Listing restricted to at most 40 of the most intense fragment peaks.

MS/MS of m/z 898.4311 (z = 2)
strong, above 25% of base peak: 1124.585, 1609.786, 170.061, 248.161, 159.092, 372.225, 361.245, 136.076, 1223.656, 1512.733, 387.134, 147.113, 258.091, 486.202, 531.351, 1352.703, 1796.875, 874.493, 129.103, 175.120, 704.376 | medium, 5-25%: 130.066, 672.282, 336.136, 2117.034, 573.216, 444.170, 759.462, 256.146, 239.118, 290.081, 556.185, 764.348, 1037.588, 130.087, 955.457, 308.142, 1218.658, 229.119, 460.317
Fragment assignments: {"147.113": "y1", "248.161": "y2", "361.245": "y3", "460.317": "y4", "531.351": "y5", "759.462": "y7", "874.493": "y8", "1124.585": "y10", "1223.656": "y11", "1352.703": "y12", "1512.733": "y13", "1609.786": "y14", "444.170": "b3", "573.216": "b4", "672.282": "b5", "129.103": "y1-H2O", "130.087": "y1-NH3", "256.146": "a2", "229.119": "int EV", "258.091": "int PC(+57.02)", "290.081": "int C(+57.02)E", "387.134": "int PC(+57.02)E", "486.202": "int PC(+57.02)EV", "136.076": "immonium Y", "159.092": "immonium W"}
Rank 1: WPC(+57.02)EVSYDLDAVLTK
Chance of being right: 0.99
Chemical formula: C81H122N18O26S; Theoretical neutral mass: 1794.8498 Da; Intensity explained: 70%; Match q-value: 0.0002; Organism: Streptomyces rimosus; Residues the ladder does not order: S6-Y7, L9-D10

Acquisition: The sample was sourced from Streptomyces rimosus subsp. rimosus. Digestion enzyme: trypsin. Spectra were acquired on Q Exactive HF. Fragments with a clear isotope pattern were recalculated as singly charged ions.